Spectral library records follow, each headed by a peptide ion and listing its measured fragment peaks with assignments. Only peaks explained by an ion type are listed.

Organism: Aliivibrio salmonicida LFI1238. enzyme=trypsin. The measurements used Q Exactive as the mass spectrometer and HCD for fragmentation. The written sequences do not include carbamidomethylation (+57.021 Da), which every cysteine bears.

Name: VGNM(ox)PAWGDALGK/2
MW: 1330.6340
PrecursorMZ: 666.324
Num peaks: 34
101.108 5 imm(K)
129.102 80 a2
130.086 24 y1-17
141.102 7 int PA-28
147.113 35 y1
157.097 17 b2
157.134 9 int AL-28
159.091 9 imm(W)
169.097 10 int PA
172.072 12 int GN
185.128 7 int AL
186.124 19 y2-18
187.108 8 y2-17
204.134 75 y2
244.092 11 int GDA
262.085 24 int NM(ox)
271.140 100 b3
317.218 16 y3
319.107 24 int GNM(ox)
354.177 13 b4-64
388.255 28 y4
418.175 36 b4
430.172 6 int AWGD
457.739 6 y9^2
503.284 7 y5
522.269 8 b6-64
527.225 10 int PAWGD
531.259 7 y10^2
560.304 38 y6
598.263 7 int PAWGDA
634.325 19 parent-64^2
746.383 27 y7
817.422 11 y8
914.472 81 y9
Confidence: confident

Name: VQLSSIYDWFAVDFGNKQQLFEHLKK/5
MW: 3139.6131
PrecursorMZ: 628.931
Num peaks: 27
228.134 100 b2
275.207 26 y2
286.139 23 int AVD
341.218 38 b3
388.292 16 y3
410.240 17 b4-18
428.250 14 b4
497.272 28 b5-18
515.284 13 b5
525.351 26 y4
539.635 15 y13^3
610.355 26 b6-18
611.000 14 y15^3
654.392 20 y5
735.415 35 y12^2
800.437 14 y13-17^2
801.461 37 y6
808.949 59 y13^2
857.952 25 y14-17^2
866.463 88 y14^2
906.457 18 b8
914.546 22 y7
915.996 44 y15^2
951.515 51 y16^2
1025.050 29 y17^2
1042.606 13 y8
1170.663 17 y9
Confidence: confident